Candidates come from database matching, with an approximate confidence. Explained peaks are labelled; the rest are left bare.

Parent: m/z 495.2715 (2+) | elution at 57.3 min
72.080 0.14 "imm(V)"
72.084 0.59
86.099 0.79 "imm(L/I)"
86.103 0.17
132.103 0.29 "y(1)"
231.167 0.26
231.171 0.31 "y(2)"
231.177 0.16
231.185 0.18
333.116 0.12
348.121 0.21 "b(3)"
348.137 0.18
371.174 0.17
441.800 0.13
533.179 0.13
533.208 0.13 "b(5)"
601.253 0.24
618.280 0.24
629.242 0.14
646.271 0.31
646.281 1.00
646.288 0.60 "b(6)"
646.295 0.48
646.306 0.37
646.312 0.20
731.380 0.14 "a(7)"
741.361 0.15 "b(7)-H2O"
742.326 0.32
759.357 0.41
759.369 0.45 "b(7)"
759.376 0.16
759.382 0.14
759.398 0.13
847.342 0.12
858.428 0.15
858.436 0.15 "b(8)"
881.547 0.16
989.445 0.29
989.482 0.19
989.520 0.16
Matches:
1. AEM[+15.9949]ANILVI: confident
PTMs: oxidation on M3
Formula: C43H76N10O14S
Precursor mass error: +2.1 ppm
Matched intensity: 31%
Bonds covered: 5 of 8
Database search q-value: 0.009
Source protein: Protein VAC14 homolog (VAC14, Q08AM6)
Taxon: Homo sapiens
Neutral mass: 988.528 Da
Order taken from the database: A1-M3, A4-N5

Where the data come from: The sample comes from Homo sapiens. No digest: the peptides were measured without adding a protease. The instrument in this experiment was TripleTOF 5600.